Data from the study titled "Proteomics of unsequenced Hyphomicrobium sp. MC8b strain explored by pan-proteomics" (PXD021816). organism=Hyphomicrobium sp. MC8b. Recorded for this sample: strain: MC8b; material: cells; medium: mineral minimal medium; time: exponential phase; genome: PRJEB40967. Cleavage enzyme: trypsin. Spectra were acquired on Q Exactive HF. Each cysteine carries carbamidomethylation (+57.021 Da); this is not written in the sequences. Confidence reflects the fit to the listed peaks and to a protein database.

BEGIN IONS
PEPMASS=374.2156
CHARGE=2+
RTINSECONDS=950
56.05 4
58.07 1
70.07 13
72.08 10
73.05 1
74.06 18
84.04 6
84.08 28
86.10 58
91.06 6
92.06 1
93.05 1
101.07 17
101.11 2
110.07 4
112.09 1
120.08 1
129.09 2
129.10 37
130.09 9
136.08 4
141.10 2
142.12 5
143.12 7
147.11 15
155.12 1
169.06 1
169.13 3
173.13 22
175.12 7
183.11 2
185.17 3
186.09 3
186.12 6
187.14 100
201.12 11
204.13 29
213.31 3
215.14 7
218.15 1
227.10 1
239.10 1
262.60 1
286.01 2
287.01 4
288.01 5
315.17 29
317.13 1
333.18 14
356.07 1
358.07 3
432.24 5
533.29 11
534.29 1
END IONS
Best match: TLTVEGK 0.99
Modifications: none | Calculated mass: 746.4174 Da | Precursor mass error: -1.0 ppm | Explained intensity: 78% | Bonds covered: 5 of 6 | Observed mass: 746.417 Da
Marked peaks:
  72.08 imm V
  74.06 a1
  84.04 imm E-18
  84.08 imm K-17
  86.10 imm L/I
  101.11 imm K
  129.10 y1-18
  130.09 y1-17
  147.11 y1
  173.13 internal-TV-28
  183.11 internal-TV-18
  186.12 y2-18
  187.14 a2
  201.12 internal-TV
  204.13 y2
  215.14 b2
  315.17 y3-18
  333.18 y3
  432.24 y4
  533.29 y5